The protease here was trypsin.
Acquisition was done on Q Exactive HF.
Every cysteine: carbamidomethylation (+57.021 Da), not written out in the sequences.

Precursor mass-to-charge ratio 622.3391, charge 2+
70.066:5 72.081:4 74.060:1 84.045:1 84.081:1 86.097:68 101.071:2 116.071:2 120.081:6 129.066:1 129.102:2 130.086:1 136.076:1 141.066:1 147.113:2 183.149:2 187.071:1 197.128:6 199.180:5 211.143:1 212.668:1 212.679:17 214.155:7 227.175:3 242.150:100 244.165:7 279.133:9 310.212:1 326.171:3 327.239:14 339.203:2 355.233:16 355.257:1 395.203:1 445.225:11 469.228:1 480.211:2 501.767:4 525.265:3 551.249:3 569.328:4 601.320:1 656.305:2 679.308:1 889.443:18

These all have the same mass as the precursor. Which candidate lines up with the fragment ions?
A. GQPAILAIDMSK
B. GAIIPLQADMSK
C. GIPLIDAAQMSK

Which one? B, GAIIPLQADMSK. How many b and y ions does each candidate match? 2 for A, 10 for B and 1 for C.

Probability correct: 99%
What each peak is:
- 242.15: b3+
- 86.10: imm L/I
- 889.44: y8+
- 355.23: b4+
- 327.24: a4+
- 445.23: y8++
- 214.16: a3+
- 70.07: imm P
- 199.18: internal-II-CO
- 501.77: y9++
- 525.27: internal-PLQAD
- 227.18: internal-II
- 551.25: y5+
- 339.20: internal-PLQ
- 183.15: internal-IP-CO
- 480.21: y4+
- 656.31: internal-PLQADM
- 147.11: y1+
- 129.10: y1-H2O+
- 101.07: a2+
- 679.31: y6+
- 187.07: internal-AD
- 84.05: imm Q-NH3
- 84.08: imm K-NH3
- 129.07: b2+
- 211.14: internal-IP
- 130.09: y1-NH3+